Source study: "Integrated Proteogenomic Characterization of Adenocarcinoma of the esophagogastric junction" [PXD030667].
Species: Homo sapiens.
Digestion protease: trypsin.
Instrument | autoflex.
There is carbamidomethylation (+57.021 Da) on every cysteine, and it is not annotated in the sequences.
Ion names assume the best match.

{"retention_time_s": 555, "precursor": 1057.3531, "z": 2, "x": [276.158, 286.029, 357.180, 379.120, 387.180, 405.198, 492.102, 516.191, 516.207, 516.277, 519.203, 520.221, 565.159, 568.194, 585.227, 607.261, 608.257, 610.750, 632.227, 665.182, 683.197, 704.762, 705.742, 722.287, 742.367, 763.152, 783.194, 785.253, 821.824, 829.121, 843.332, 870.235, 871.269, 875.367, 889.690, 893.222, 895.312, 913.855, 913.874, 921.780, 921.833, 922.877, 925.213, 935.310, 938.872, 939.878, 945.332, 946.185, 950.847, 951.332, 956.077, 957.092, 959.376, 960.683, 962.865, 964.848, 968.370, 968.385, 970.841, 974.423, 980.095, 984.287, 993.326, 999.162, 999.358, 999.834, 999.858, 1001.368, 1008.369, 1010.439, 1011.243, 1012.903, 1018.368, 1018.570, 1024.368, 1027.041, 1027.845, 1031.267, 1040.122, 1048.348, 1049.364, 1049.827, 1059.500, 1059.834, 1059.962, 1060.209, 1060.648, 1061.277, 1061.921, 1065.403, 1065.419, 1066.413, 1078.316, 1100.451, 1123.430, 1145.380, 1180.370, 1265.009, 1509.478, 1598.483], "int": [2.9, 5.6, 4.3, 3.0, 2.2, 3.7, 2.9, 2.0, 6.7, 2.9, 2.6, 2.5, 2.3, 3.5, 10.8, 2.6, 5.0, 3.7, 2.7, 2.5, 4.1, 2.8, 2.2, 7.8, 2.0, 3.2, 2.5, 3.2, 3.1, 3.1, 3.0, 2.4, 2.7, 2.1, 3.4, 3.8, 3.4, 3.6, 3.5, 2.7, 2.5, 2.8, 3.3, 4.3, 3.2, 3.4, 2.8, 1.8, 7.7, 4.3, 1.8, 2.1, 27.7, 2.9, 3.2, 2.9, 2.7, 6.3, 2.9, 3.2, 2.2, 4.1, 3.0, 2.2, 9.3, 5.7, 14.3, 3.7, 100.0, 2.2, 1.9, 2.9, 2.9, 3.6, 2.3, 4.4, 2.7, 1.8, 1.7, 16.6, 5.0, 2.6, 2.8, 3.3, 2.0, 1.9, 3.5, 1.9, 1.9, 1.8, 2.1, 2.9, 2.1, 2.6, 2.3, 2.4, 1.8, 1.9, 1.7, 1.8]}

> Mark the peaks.
y2	276.158
y3	405.198
y4	520.221
y5	607.261
y6	722.287
y12	1598.483
y14++	921.780
y15++	999.834
b4	516.207
b5	683.197
b8	1065.403
b15++	984.287
y3-H2O	387.180
y7-H2O	871.269
y8-H3PO4	951.332
y15-H3PO4++	950.847
b5-H3PO4	585.227
b5-H2O	665.182
b15-H3PO4++	935.310
parent-H3PO4++	1008.369
parent-H2O++	1048.348

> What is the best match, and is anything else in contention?
  DREDS[Phospho]PERCS[Phospho]DSDEEK [95%]

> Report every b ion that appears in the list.
b4, b5, b8 and b15.

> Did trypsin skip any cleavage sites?
2: after R2 and R8.